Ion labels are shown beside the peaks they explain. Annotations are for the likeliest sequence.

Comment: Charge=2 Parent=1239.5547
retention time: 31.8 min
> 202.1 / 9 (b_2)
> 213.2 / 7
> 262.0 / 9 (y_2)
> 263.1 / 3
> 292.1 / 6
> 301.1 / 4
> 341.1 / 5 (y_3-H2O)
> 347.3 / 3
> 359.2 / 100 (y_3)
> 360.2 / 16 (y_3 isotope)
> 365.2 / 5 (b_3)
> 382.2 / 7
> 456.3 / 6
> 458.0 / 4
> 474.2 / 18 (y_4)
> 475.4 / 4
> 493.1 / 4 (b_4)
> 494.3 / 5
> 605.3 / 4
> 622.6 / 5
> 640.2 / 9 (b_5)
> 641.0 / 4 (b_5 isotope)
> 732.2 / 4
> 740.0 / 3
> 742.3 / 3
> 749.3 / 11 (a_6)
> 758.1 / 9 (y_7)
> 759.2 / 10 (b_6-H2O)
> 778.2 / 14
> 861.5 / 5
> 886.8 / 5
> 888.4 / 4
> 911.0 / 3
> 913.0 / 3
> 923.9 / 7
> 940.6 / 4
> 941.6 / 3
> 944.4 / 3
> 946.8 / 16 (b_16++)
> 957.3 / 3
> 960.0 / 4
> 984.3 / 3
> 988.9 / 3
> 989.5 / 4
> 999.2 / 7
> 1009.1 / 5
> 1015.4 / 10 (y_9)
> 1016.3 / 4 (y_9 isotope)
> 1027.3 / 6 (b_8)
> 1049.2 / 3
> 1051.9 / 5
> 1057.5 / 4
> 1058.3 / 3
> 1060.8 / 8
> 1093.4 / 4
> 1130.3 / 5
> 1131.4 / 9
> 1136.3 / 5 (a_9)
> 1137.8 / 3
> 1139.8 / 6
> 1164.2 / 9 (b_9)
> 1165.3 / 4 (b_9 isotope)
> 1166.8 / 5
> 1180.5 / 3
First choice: SNYQFHYSHALDQEGNIDPDK [very strong, 99%]
Mods: none
Elemental formula: C108H152N30O38
Error: +2.6 ppm
Explained intensity: 56%
Backbone bonds with an ion: 12 of 20
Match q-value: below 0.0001
Source protein: Uncharacterized protein YceG (yceG, O34809)
Position in protein: 363-383
Protein's organism: Bacillus subtilis
Neutral mass: 2477.095 Da
Order not shown by the fragments: S1-N2, H6-S8, A10-D12, Q13-E14, G15-N16, D20-K21

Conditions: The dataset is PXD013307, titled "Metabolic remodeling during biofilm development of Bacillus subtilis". The sample material stems from Bacillus subtilis subsp. subtilis NCIB 3610 = ATCC 6051 = DSM 10. Recorded for this sample: strain: NCIB 3610; material: pellicle biofilm cells; time: 32 h. Proteins were digested with trypsin. MS2 fragmentation method: HCD. The fragment scans are low resolution (about ±0.5 m/z).